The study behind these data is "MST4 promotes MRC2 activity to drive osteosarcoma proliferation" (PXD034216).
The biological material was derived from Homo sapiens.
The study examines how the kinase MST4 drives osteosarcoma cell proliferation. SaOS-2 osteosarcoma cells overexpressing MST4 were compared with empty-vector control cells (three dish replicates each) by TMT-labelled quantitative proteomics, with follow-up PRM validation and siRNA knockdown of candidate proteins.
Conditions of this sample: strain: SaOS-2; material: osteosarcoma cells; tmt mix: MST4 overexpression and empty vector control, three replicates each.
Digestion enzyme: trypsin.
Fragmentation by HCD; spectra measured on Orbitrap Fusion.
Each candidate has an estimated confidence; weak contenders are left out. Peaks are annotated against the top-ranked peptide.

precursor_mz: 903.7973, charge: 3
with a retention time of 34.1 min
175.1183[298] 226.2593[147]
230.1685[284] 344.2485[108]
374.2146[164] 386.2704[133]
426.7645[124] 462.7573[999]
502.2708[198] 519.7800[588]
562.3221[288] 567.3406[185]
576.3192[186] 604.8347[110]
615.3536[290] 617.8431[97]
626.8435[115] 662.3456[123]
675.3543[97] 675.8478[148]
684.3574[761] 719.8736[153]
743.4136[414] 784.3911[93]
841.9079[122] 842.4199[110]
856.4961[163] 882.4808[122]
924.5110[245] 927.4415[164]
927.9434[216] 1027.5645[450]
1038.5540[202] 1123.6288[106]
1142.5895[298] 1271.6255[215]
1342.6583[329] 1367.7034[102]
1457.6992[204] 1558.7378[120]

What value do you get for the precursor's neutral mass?
The m/z less the proton mass (1.00728), all multiplied by 3, is 2708.370 Da.

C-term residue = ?
That is arginine (R).

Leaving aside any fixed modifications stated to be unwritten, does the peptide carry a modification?
Yes. Modification entry: a TMT 6/10/11-plex tag on the N-terminus and deamidation on N13.

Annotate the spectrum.
* 175.1183 = y1 +R
* 374.2146 = y3 +AQ
* 502.2708 = y4 +Q
* 615.3536 = y5 +L
* 743.4136 = y6 +Q
* 856.4961 = y7 +I
* 1027.5645 = y9 +GN
* 1142.5895 = y10 +N(deam)
* 1271.6255 = y11 +E
* 1342.6583 = y12 +A
* 1457.6992 = y13 +D
* 1558.7378 = y14 +T
* 386.2704 = b1 +(tmt)-R
* 924.5110 = b6
* 462.7573 = b6^2
* 1038.5540 = b7 +N
* 519.7800 = b7^2
* 576.3192 = b8^2 +L
* 626.8435 = b9^2 +T
* 1367.7034 = b10 +D
* 684.3574 = b10^2
* 719.8736 = b11^2 +A
* 784.3911 = b12^2 +E
* 841.9079 = b13^2 +N(deam)
* 927.4415 = b15^2 +GN
* 567.3406 = b3-17
* 617.8431 = b9-18^2
* 675.3543 = b10-18^2
* 675.8478 = b10-17^2
* 230.1685 = cleaved tag
* 927.9434 = b15^2+i

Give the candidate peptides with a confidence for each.
(tmt)-RPTPQDNLTDAEN(deam)GNIQLQAQR
Estimated probability: 0.99

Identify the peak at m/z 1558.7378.
m/z 1558.7378 = y14; the last 14 residues (TDAENGNIQLQAQR), charge 1+.